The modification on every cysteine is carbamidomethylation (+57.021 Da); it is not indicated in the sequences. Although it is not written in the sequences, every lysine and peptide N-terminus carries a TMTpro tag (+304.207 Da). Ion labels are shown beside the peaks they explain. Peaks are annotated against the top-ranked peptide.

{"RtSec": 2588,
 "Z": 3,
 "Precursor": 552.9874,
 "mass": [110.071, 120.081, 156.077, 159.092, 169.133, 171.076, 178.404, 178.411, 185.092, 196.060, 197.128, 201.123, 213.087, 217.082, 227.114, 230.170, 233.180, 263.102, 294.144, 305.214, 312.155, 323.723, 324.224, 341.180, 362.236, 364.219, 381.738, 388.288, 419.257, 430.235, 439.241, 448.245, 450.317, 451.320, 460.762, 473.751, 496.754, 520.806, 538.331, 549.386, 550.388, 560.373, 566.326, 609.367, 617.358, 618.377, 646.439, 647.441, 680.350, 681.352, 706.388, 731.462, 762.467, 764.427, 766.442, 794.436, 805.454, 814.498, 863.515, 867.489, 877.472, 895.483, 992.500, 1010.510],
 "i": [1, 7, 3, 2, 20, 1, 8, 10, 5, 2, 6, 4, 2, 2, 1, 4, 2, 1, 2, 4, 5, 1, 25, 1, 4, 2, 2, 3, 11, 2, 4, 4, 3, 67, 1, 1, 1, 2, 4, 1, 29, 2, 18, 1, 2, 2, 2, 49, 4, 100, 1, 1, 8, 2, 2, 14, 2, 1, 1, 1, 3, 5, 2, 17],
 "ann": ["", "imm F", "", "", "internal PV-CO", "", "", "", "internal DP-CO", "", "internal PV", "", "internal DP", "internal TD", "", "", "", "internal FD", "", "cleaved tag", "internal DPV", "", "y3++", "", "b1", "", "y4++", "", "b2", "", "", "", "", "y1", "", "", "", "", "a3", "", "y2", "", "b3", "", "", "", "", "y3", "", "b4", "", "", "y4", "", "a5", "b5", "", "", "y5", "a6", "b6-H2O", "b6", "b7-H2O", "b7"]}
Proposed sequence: GGFDLTDPVK [0.99]
Mods: only the fixed ones | Theoretical neutral mass: 1655.9380 Da | Precursor error: +1.4 ppm | Matched intensity: 83% | Cleavages seen: 9 of 9 | Protein match: Centrosomal protein of 192 kDa (CEP192, Q8TEP8) | Location: 382-391 | Taxon: Homo sapiens | Neutral mass: 1655.940 Da

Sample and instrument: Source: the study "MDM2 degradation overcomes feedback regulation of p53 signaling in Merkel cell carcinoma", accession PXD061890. Sample organism: Homo sapiens. Enzyme: trypsin. Fragmentation by HCD; spectra measured on Orbitrap Fusion Lumos.